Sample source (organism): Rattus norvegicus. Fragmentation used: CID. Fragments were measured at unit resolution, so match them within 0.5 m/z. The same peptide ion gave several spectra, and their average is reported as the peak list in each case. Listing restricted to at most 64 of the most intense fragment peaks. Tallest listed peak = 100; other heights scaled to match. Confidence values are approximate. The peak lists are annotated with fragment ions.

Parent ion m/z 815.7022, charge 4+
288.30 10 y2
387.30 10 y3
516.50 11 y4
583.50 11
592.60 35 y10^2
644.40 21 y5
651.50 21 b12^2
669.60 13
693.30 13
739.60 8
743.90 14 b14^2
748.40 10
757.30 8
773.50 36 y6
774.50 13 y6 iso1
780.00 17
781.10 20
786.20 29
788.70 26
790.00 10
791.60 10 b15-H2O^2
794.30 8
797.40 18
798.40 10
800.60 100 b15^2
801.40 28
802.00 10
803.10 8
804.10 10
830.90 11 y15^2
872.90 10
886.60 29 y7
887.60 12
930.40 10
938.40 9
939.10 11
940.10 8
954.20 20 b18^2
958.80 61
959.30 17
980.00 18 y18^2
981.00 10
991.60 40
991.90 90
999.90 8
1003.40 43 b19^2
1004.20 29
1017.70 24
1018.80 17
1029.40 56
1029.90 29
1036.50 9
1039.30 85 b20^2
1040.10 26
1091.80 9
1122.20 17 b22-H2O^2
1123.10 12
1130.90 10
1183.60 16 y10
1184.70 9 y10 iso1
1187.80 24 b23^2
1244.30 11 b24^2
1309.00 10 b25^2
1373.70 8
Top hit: LHPALQDGC(cam)PVLGQLPPLVAPSLLEQEVLR
How sure: 90%
Modifications: carbamidomethylation on C9
Explained intensity: 43%
Bond coverage: 12 of 29
Order taken from the database: L1-L12, G13-Q14, P16-L18, P21-L23, L29-R30